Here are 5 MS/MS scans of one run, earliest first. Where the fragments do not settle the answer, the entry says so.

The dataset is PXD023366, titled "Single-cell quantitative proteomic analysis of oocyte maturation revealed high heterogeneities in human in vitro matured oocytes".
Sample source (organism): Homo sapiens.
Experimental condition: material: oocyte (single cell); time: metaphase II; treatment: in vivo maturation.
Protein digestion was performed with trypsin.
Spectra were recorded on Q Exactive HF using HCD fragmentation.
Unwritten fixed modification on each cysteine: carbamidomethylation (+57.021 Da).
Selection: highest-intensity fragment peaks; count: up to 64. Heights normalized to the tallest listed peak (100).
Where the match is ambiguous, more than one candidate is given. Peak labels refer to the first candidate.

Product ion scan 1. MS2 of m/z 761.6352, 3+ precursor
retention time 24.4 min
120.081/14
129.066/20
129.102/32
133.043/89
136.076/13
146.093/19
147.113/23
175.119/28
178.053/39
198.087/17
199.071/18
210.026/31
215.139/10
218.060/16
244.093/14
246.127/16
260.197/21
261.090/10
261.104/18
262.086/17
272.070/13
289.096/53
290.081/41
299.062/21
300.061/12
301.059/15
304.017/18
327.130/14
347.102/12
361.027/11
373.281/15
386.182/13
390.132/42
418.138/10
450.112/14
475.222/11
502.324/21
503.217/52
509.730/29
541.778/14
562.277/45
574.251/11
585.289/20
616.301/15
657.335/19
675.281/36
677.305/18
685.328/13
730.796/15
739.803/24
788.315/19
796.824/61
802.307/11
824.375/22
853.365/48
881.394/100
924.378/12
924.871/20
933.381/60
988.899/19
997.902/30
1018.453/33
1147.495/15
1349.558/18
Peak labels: F immonium at 120.081; b2 at 129.066; C(cam) immonium at 133.043; y1 at 175.119; internal GC at 218.060; internal NE at 244.093; a3 at 261.104; internal CE-CO at 262.086; internal CE-H2O at 272.070; b3 at 289.096; internal CE at 290.081; internal GCE at 347.102; b4 at 418.138; internal CEC at 450.112; y8++ at 509.730; y4 at 562.277; y9++ at 574.251; y11++ at 675.281; y5 at 677.305; y12-H2O++ at 730.796; y12++ at 739.803; y13-NH3++ at 788.315; y13++ at 796.824; y6 at 824.375; y14++ at 853.365; y7 at 881.394; y15-H2O++ at 924.378; y15-NH3++ at 924.871; y15++ at 933.381; y16-H2O++ at 988.899; y16++ at 997.902; y8 at 1018.453; y9 at 1147.495; y11 at 1349.558
Call: AGCECLNESDEHGFDNCLR
ID confidence: firm
Monoisotopic mass: 2281.8787 Da | Mass error: +2.2 ppm | Observed mass: 2281.884 Da | Order not fixed by the main ion series: A1-G2, S9-D10, N16-L18

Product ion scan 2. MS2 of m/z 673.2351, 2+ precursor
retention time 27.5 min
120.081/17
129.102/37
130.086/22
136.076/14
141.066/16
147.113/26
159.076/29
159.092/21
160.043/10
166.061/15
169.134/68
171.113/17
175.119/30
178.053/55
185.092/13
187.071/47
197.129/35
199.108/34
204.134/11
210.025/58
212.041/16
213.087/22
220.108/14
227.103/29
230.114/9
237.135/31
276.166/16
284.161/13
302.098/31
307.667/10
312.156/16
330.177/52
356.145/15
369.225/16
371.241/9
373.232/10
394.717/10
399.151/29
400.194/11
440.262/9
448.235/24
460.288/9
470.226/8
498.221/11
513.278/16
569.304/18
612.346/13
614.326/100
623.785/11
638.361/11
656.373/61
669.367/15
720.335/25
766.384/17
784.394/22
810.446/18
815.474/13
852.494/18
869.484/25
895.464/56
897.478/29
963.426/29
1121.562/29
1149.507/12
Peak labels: none made
Call: unassigned
Observed mass: 1344.456 Da
Part of the spectrum fits: RQDLPSSLPEPETQAPPR (3+, m/z 673.35): y1 at 175.119; y3 at 369.225; b3 at 400.194; y4 at 440.262; b4 at 513.278; y6 at 669.367; b7 at 784.394; y8 at 895.464; b8 at 897.478; y10 at 1121.562

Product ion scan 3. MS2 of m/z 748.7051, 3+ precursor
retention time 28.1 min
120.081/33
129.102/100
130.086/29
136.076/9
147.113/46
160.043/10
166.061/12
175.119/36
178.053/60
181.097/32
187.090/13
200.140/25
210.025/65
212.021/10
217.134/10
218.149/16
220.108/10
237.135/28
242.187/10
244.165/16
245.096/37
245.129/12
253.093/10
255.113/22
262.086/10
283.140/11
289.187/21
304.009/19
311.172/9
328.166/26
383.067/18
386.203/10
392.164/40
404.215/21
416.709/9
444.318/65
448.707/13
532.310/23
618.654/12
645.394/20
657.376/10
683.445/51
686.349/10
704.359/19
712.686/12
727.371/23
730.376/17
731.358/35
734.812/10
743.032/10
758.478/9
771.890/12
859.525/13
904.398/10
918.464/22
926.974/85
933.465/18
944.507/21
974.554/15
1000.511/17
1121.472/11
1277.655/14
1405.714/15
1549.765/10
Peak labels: F immonium at 120.081; y1-H2O at 129.102; y1-NH3 at 130.086; y1 at 147.113; b2-CH4SO at 181.097; y2-H2O at 200.140; y2 at 218.149; b2 at 245.096; y3 at 289.187; internal PVN at 311.172; b3-CH4SO at 328.166; y4-H2O at 386.203; b3 at 392.164; y4 at 404.215; b8++ at 448.707; y5 at 532.310; y6 at 645.394; precursor-CH4SO+++ at 727.371; b14-H2O++ at 734.812; precursor-NH3+++ at 743.032; y7 at 758.478; y15++ at 771.890; y8 at 859.525; y18-NH3++ at 918.464; y18++ at 926.974; y9 at 974.554; y19++ at 1000.511; y12 at 1277.655; y14 at 1405.714
Call: M[Oxidation]PFPVNHGASSEDTLLKDAAK
ID confidence: firm
Monoisotopic mass: 2243.0892 Da | Mass error: +1.9 ppm | Observed mass: 2243.093 Da | Order not fixed by the main ion series: M1-P2, P4-N6, S10-E12

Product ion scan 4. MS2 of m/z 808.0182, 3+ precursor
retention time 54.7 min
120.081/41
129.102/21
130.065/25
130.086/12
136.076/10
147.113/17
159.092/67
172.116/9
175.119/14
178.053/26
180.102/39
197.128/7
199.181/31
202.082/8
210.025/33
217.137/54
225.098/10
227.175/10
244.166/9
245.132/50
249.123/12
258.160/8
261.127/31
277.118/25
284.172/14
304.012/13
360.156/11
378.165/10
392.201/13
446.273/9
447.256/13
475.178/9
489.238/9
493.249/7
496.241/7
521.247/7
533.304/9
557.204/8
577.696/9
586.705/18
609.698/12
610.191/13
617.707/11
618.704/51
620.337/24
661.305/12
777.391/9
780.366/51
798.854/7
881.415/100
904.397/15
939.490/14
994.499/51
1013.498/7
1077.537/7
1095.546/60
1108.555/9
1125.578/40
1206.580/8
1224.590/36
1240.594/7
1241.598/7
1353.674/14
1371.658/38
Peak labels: none made
Call: not identified
Observed mass: 2421.033 Da
Part of the spectrum fits: MLFETLTCSSGTLR (2+, m/z 808.40): y1 at 175.119; b2 at 245.132; b3 at 392.201; y4 at 446.273; b4 at 521.247; y5 at 533.304; y6 at 620.337; y7 at 780.366; y8 at 881.415; y9 at 994.499; y10 at 1095.546; y11 at 1224.590; y12 at 1371.658

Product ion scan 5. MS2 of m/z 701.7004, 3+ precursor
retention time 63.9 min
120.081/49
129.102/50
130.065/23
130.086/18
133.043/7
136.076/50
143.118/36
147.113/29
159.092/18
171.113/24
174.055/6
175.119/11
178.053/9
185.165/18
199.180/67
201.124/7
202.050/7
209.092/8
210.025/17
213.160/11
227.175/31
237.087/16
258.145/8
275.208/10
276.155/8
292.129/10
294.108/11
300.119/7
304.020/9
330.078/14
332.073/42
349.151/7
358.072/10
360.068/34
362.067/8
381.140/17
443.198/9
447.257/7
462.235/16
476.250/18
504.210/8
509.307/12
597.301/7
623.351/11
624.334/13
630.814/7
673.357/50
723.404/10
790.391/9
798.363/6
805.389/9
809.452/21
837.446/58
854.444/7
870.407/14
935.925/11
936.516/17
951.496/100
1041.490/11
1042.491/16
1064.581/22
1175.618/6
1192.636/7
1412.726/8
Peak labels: none made
Call: not identified
Observed mass: 2102.079 Da